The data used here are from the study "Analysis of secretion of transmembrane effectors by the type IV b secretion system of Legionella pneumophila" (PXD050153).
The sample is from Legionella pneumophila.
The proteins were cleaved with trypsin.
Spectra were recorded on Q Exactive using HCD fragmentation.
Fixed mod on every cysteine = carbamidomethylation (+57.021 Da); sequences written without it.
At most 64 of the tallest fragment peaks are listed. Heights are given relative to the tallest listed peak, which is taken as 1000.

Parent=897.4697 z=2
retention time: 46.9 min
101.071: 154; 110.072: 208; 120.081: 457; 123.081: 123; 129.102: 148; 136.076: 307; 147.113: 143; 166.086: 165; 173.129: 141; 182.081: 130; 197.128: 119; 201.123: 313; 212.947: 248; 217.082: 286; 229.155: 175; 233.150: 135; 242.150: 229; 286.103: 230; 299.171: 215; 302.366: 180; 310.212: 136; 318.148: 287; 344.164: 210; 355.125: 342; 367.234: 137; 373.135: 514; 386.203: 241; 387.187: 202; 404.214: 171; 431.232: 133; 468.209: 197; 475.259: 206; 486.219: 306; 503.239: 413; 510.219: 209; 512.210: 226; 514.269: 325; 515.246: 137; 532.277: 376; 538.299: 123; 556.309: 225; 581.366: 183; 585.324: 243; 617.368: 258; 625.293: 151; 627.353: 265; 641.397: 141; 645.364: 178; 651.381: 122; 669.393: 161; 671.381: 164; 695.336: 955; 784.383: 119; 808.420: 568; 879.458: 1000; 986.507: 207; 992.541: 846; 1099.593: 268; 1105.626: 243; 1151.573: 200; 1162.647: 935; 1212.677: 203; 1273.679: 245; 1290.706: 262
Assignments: 101.071 [imm. Q] | 129.102 [y1-H2O] | 136.076 [imm. Y] | 147.113 [y1] | 173.129 [internal SL-CO] | 201.123 [internal SL] | 217.082 [b2] | 242.150 [internal LQ] | 286.103 [b3-H2O] | 299.171 [internal LQG] | 373.135 [b4-H2O] | 386.203 [y3-H2O] | 387.187 [y3-NH3] | 404.214 [y3] | 486.219 [b5-H2O] | 515.246 [y4-NH3] | 532.277 [y4] | 695.336 [y5] | 784.383 [b8-H2O] | 808.420 [y6] | 879.458 [y7] | 986.507 [b10] | 992.541 [y8] | 1099.593 [b11] | 1105.626 [y9] | 1162.647 [y10] | 1273.679 [y11-NH3] | 1290.706 [y11]
Best hit: DTSSLQGLLAIYQQEK
How sure: 0.99
Molecular formula: C78H128N20O28
Monoisotopic mass: 1792.9207 Da
Intensity explained: 57%
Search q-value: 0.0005
Protein match: Lipopolysaccharide assembly protein B (lapB, A0AAN5PF31)
Measured neutral mass: 1792.925 Da